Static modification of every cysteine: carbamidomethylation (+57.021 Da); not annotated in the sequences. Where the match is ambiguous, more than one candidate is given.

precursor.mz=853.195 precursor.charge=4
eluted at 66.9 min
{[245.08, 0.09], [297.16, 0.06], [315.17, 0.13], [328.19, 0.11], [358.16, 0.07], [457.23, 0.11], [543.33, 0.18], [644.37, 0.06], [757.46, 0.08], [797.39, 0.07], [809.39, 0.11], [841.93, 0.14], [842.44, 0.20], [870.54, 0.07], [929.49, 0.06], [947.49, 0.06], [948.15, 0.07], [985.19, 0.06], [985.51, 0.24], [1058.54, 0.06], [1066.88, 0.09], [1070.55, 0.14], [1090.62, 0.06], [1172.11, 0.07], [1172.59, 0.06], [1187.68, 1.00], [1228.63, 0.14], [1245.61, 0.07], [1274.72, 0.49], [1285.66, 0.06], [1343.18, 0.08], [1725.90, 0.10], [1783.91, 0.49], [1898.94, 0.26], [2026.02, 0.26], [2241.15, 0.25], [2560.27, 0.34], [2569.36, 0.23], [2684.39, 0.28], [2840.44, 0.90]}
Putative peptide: VLDEIGVDLNTTLKDTPTGINAGNIEQADRAR
Certainty: high, 90%
Formula: C143H241N43O53; Matched intensity: 45%; Cleavages seen: 11 of 31; From protein: ESCRT-III subunit protein (VPS2, Q5A501); Location: 175-206; Protein's organism: Candida albicans
Peak identities: 245.08 [int(DE)]; 328.19 [b3]; 358.16 [int(LDE)]; 457.23 [b4]; 841.93 [y16++]; 947.49 [y27+++]; 985.19 [y28+++]; 1070.55 [y20++]; 1228.63 [y23++]; 1783.91 [y17]; 1898.94 [y18]; 2241.15 [y21]; 2569.36 [y24]; 2684.39 [y25]; 2840.44 [y27]

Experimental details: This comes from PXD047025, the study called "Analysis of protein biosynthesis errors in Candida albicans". The sample was sourced from Candida albicans. Sample conditions: strain: T0; genotype: wild type; material: cells; medium: YPD; time: exponential phase (OD 1.0-1.5). Enzyme: trypsin. Run on Q Exactive.